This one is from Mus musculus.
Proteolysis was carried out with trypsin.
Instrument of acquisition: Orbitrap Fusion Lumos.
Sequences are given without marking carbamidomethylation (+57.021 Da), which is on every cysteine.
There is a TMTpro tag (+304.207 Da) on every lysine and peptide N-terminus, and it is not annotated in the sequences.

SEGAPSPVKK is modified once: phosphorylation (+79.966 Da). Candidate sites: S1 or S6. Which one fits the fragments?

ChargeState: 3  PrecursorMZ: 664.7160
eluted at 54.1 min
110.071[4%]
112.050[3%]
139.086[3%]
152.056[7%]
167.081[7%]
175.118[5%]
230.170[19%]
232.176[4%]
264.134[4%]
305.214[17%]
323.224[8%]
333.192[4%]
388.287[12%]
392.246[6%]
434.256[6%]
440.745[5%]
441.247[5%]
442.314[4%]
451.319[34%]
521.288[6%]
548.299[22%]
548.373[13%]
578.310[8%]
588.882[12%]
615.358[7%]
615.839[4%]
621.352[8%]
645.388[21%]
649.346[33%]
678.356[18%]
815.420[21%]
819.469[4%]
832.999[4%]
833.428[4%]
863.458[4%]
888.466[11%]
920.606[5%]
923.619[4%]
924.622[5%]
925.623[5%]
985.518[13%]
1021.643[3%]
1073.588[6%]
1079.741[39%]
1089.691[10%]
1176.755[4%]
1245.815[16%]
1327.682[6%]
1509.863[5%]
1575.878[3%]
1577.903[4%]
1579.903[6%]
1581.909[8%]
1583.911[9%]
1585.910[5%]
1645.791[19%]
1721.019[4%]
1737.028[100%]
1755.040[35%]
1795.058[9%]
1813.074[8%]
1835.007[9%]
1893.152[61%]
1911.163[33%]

Site = S6; peptide = SEGAPS[Phospho]PVKK. When tested against b1 at 392.246, b3 at 578.310 and b4 at 649.346, the placement at S6 holds and the placement at S1 does not.

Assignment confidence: confident
Fragment assignments:
m/z 305.214: tag ion
m/z 392.246: b1
m/z 442.314: y2 2+
m/z 451.319: y1
m/z 521.288: b2
m/z 578.310: b3
m/z 615.358: y5-NH3 2+
m/z 621.352: a4
m/z 649.346: b4
m/z 815.420: b6-H3PO4
m/z 1079.741: y4
m/z 1245.815: y6-H3PO4